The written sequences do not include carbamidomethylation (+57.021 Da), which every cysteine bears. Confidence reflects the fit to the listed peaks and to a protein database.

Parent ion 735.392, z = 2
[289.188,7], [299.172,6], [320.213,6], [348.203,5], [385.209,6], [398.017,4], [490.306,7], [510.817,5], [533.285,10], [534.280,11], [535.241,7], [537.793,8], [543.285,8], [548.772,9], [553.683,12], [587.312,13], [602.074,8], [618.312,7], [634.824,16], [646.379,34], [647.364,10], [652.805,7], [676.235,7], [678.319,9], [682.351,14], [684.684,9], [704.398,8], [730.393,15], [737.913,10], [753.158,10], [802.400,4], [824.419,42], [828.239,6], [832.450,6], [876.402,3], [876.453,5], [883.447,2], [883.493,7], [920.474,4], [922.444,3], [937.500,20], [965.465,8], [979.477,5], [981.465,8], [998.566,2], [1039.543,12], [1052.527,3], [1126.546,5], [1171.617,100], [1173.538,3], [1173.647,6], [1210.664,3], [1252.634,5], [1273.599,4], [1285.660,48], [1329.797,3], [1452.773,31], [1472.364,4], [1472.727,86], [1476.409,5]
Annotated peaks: y3 +AAK at 289.188, y7 at 824.419, y8 +I at 937.500, y10 +PH at 1171.617, y11 +N at 1285.660, b3 +ALN at 299.172, b5 +PH at 533.285, b11 at 1252.634, y5-NH3 at 587.312, y8-NH3 at 920.474, y11-NH3 2+ at 634.824, b11-NH3 2+ at 618.312, int PHI at 348.203
Top hit: ALNPHIGYDK[+72.0211]AAK
Assignment confidence: 0.90
PTMs: lactylation on K10
Chemical formula: C66H104N18O20
Calculated monoisotopic mass: 1468.7674 Da
Matched intensity: 39%
Backbone bonds with an ion: 6 of 12
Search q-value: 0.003
Termini: one end was not made by the enzyme
Residues the ladder does not order: A1-L2, P4-H5, G7-K10, A12-K13

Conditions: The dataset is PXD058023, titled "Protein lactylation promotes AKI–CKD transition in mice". The specimen is from Mus musculus. Experimental condition: material: kidney. Cleaved with trypsin. Recorded on timsTOF Pro. Where isotope peaks gave a fragment's charge, it was converted to its singly charged m/z.